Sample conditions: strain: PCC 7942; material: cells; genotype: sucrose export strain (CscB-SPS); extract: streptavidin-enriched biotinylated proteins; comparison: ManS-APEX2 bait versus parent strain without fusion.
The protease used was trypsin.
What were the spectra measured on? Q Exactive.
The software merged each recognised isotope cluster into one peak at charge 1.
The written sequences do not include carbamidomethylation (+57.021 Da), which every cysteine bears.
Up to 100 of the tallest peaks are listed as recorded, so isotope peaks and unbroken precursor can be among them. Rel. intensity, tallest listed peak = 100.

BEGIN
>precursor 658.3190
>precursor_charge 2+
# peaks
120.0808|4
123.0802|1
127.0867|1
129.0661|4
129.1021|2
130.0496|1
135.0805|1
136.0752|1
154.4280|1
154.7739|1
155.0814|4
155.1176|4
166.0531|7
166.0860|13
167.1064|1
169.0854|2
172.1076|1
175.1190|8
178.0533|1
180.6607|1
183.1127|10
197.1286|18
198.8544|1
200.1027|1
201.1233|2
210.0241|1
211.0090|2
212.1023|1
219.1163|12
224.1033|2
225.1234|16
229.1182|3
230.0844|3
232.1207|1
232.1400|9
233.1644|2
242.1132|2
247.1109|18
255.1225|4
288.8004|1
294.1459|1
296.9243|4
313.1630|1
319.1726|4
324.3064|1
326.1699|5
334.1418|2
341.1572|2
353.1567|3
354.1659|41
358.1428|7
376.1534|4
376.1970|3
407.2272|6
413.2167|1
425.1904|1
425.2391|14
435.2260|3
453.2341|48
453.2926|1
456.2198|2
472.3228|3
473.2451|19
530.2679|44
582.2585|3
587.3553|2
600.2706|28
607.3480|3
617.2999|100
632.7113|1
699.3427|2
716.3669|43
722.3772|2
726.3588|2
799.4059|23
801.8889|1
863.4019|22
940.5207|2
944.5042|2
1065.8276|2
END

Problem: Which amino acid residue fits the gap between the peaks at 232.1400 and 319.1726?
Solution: The difference is 87.0326, which corresponds to serine (S), residue mass 87.0320.

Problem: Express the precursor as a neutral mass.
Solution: 1314.623 Da, from (m/z − 1.00728) × 2.

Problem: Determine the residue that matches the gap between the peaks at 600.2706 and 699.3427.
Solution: The two peaks differ by 99.0721; this matches valine (V), residue mass 99.0684.

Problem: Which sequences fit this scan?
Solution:
* [Gln->pyro-Glu]-QLEVM[Oxidation]VSGPGSGR, probability 99%

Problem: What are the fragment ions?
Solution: [(617.30, "y7"), (453.23, "b4"), (530.27, "y6"), (716.37, "y8"), (354.17, "b3"), (600.27, "b5"), (799.41, "y9-CH4SO"), (863.40, "y9"), (473.25, "y5"), (197.13, "a2"), (247.11, "int(VM[Oxidation])"), (225.12, "b2"), (425.24, "a4"), (219.12, "int(VM[Oxidation]-CO)"), (232.14, "y2"), (175.12, "y1"), (358.14, "int(EVM[Oxidation]-H2O)"), (326.17, "a3"), (376.15, "int(EVM[Oxidation])"), (155.08, "int(GP)"), (319.17, "y3"), (435.23, "b4-H2O"), (582.26, "b5-H2O"), (376.20, "y4"), (229.12, "int(EV)"), (699.34, "b6"), (334.14, "int(M[Oxidation]VS)"), (201.12, "int(EV-CO)"), (242.11, "int(SGP)"), (456.22, "y5-NH3"), (224.10, "int(SGP-H2O)"), (212.10, "int(GPG)"), (127.09, "int(GP-CO)")]

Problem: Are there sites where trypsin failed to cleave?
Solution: Zero missed sites.

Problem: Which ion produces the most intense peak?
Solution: That peak, m/z 617.2999, is y7: the last 7 residues (SGPGSGR), charge 1+.